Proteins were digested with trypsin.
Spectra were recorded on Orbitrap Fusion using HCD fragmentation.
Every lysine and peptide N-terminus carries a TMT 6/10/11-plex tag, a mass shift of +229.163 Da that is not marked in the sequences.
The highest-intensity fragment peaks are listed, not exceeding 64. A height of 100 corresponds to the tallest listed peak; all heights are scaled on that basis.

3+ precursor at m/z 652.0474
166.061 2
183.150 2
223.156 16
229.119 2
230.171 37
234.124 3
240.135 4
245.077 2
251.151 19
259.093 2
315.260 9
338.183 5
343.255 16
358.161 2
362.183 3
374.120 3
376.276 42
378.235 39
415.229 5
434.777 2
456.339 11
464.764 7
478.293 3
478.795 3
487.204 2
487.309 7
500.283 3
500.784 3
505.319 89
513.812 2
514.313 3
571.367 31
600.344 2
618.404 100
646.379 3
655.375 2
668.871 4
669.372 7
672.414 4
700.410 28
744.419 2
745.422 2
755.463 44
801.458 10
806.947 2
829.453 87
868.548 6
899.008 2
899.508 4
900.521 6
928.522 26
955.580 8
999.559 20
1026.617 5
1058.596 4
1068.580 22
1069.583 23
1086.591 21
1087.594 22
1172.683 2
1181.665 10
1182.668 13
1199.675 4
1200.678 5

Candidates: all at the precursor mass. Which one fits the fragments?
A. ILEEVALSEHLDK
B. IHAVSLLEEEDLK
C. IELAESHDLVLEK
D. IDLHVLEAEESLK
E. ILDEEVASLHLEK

E
Matched fragment ions of the b and y series: 3 for A, 2 for B, 5 for C, 3 for D and 21 for E.

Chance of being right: 99%
Matched peaks: 223.156: internal-LH-CO | 229.119: internal-LD | 230.171: cleaved tag | 245.077: internal-DE | 251.151: internal-LH | 259.093: internal-EE | 315.260: a1 | 338.183: internal-SLH | 343.255: b1 | 358.161: internal-LDE | 374.120: internal-DEE | 376.276: y1 | 378.235: y4²⁺ | 434.777: y5²⁺ | 456.339: b2 | 478.293: y6²⁺ | 478.795: y6²⁺ 13C | 487.204: internal-LDEE | 487.309: y2-H2O | 505.319: y2 | 513.812: y7²⁺ | 514.313: y7²⁺ 13C | 571.367: b3 | 618.404: y3 | 646.379: precursor-NH3³⁺ | 668.871: b10²⁺ | 672.414: a4 | 700.410: b4 | 755.463: y4 | 801.458: a5 | 829.453: b5 | 868.548: y5 | 900.521: a6 | 928.522: b6 | 955.580: y6 | 999.559: b7 | 1026.617: y7 | 1058.596: a8 | 1068.580: b8-H2O | 1069.583: b8-H2O 13C | 1086.591: b8 | 1087.594: b8 13C | 1181.665: b9-H2O | 1182.668: b9-H2O 13C | 1199.675: b9 | 1200.678: b9 13C